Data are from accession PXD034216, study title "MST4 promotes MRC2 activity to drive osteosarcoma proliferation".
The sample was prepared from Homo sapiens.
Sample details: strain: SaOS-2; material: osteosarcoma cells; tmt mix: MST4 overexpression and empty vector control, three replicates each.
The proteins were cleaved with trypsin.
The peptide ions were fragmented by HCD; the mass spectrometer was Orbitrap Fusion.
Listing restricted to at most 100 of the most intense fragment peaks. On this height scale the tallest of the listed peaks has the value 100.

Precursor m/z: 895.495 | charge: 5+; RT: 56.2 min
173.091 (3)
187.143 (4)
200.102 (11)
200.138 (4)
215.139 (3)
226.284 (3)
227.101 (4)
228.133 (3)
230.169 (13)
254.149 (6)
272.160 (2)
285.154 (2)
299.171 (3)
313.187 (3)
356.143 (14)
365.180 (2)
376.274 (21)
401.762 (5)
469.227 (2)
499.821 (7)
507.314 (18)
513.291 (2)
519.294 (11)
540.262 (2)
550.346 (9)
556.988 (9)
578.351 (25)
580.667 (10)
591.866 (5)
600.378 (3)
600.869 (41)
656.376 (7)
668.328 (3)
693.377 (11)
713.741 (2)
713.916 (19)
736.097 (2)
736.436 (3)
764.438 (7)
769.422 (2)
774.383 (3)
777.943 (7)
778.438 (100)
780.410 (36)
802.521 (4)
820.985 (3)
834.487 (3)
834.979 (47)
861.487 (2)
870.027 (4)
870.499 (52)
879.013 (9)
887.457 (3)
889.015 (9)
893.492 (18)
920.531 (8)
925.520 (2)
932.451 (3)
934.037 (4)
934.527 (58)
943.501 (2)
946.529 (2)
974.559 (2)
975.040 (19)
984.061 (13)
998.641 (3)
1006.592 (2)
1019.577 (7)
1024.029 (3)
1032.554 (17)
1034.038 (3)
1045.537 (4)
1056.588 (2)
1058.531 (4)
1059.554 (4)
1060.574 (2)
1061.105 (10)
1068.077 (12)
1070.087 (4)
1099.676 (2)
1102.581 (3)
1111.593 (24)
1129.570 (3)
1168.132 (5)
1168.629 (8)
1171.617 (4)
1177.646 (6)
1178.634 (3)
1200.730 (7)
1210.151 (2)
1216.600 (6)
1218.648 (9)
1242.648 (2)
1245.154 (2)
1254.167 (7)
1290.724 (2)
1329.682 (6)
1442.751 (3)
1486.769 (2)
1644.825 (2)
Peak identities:
376.274: y1 +K[+229.1629]
507.314: y2 +M
578.351: y3 +A
693.377: y4 +D
780.410: y5 +S
893.492: y6 +I
1177.646: y9 +GNI
1290.724: y10 +I
889.015: y12 2+ +K[+229.1629]E
946.529: y13 2+ +D
975.040: y14 2+ +G
1032.554: y15 2+ +N[+0.9840]
1068.077: y16 2+ +A
1111.593: y17 2+ +S
1168.132: y18 2+ +I
1218.648: y19 2+ +T
1254.167: y20 2+ +A
1059.554: y26 3+
802.521: b3 +[+229.1629]-QSK[+229.1629]
401.762: b3 2+
998.641: b5 +PV
499.821: b5 2+
1099.676: b6 +T
550.346: b6 2+
1200.730: b7 +T
600.869: b7 2+
713.916: b9 2+ +PE
778.438: b10 2+ +E
834.979: b11 2+ +I
870.499: b12 2+ +A
934.527: b13 2+ +Q
984.061: b14 2+ +V
1019.577: b15 2+ +A
1102.581: y17-H2O 2+
1245.154: y20-H2O 2+
591.866: b7-H2O 2+
861.487: b12-H2O 2+
925.520: b13-H2O 2+
1061.105: b16-H2O 2+
173.091: AT internal
187.143: TI-CO internal
200.102: AQ internal
200.138: QV-CO internal
215.139: TI internal
227.101: PE internal
228.133: QV internal
254.149: VAT-H2O internal
272.160: VAT internal
285.154: IGN internal
299.171: AQV internal
313.187: IAQ internal
356.143: PEE internal
469.227: PEEI internal
540.262: PEEIA internal
668.328: PEEIAQ internal
230.169: tag ion
1168.629: y18 2+ 13C
Candidate: [+229.1629]-QSK[+229.1629]PVTTPEEIAQVATISAN[+0.9840]GDK[+229.1629]EIGNIISDAMK[+229.1629]
Posterior probability: 0.98
Also possible: none
Formula: C183[13C]16H334N44[15N]4O64S
Calculated mass: 4472.4495 Da
Share of listed intensity explained: 81%
Bonds covered: 27 of 33
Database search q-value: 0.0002
Source protein: 60 kDa heat shock protein, mitochondrial (HSPD1, P10809)
Protein positions: 158-191
Taxon: Homo sapiens
Measured neutral mass: 4472.439 Da
Order taken from the database: Q1-K3, P4-V5, K23-E24, G26-I28